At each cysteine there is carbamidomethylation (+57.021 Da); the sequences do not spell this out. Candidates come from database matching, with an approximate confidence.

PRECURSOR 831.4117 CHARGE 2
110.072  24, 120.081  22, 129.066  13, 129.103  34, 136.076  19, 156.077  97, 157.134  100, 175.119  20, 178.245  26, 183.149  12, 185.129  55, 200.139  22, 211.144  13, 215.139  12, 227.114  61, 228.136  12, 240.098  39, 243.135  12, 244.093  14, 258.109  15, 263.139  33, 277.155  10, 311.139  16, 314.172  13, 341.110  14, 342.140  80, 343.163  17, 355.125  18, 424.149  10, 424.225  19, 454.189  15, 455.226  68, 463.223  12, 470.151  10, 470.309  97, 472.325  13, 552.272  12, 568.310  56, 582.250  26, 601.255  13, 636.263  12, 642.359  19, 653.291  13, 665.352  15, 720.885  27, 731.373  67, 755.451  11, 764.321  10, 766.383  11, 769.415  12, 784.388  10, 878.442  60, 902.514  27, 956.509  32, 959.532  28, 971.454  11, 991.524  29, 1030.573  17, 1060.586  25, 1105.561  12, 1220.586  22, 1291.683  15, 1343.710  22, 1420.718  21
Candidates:
- ALEQDNLFYIIDAH, probability 0.99
Mods: none
Elemental formula: C76H112N18O24
Calculated mass: 1660.8097 Da
Precursor mass error: -0.5 ppm
Share of listed intensity explained: 59%
Bond coverage: 12 of 13
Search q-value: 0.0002
Neutral mass: 1660.809 Da
Cleavage: one end was not made by the enzyme
Ion assignments:
mz,ion
157.134,a2
156.077,y1
342.140,y3
455.226,y4
731.373,y6
227.114,y2
878.442,y7
568.310,y5
185.129,b2
240.098,internal-EQ-18
991.524,y8
110.072,imm. H
1220.586,y10
200.139,internal-NL-28
120.081,imm. F
424.225,b4-18
136.076,imm. Y
343.163,internal-DNL
311.139,internal-FY
258.109,internal-EQ
244.093,internal-QD
653.291,b6-18
314.172,b3
1105.561,y9
228.136,internal-NL
243.135,internal-LE
215.139,internal-LE-28
277.155,internal-YI
784.388,b7

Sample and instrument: The sample derives from Moorella thermoacetica ATCC 39073. The sample: strain: ATCC 39073. Proteolysis was carried out with trypsin. Tandem mass spectra were obtained on Orbitrap Fusion Lumos by means of HCD fragmentation.